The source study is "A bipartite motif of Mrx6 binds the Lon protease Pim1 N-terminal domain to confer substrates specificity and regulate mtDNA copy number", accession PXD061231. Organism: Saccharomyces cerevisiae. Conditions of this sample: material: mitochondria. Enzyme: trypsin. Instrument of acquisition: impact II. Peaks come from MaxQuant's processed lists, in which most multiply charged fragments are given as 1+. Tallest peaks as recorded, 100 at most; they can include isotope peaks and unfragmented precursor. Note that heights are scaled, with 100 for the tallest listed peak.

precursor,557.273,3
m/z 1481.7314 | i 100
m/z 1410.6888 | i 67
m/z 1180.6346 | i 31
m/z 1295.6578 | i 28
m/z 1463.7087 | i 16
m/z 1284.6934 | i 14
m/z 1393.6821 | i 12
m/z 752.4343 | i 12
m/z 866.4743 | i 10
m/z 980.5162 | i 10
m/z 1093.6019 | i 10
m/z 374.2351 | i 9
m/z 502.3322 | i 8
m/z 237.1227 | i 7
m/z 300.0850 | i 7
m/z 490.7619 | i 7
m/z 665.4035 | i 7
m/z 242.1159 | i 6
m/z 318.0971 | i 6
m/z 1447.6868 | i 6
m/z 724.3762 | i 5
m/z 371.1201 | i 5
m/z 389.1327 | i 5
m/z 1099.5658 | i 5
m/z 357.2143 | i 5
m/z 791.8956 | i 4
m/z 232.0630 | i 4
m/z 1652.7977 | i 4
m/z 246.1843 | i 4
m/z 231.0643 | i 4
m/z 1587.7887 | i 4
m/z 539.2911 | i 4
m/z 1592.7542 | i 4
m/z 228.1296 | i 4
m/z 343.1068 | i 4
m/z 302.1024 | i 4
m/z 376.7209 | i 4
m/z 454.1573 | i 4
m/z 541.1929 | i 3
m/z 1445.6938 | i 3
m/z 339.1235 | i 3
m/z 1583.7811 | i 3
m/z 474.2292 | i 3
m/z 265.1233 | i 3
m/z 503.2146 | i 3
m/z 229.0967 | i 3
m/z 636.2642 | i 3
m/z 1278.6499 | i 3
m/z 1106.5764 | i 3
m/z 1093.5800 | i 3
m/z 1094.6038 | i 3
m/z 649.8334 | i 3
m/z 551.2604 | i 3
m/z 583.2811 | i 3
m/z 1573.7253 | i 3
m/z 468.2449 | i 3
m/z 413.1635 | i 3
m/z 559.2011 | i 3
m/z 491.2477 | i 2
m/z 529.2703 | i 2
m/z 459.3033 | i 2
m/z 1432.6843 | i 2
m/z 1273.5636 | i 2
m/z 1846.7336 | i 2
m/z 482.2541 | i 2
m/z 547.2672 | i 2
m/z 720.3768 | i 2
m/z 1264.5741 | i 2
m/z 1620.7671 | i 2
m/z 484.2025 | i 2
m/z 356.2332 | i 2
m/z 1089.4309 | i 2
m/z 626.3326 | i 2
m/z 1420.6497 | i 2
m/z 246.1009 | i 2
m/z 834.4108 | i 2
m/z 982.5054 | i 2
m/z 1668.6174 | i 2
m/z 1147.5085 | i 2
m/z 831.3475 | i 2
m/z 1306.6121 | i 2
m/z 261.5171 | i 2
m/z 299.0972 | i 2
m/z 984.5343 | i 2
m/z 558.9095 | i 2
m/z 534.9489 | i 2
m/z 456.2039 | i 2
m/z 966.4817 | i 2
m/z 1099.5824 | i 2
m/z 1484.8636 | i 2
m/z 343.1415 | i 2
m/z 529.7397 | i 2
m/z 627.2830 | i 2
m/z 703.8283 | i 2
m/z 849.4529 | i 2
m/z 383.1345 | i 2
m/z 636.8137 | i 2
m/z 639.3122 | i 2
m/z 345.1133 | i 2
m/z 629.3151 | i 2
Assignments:
242.12,b3-18
246.18,y2
357.21,y3-17
374.24,y3
376.72,y6^2+
389.13,int. ADDS
482.25,y8-17^2+
490.76,y8^2+
502.33,y4
551.26,prec-18^3+
559.20,b6-18
665.40,y5
752.43,y6
791.90,y14^2+
849.45,y7-17
866.47,y7
980.52,y8
1093.60,y9
1094.60,y9 M+1
1180.63,y10
1278.65,y11-17
1295.66,y11
1393.68,y12-17
1410.69,y12
1463.71,y13-18
1481.73,y13
Candidate: STADDSLNNSYKQVK
Est. probability: 99%
Theoretical neutral mass: 1668.7955 Da; Matched intensity: 62%; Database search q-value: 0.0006; From protein: Mitochondrial genome maintenance protein MGM101 (MGM101, P32787)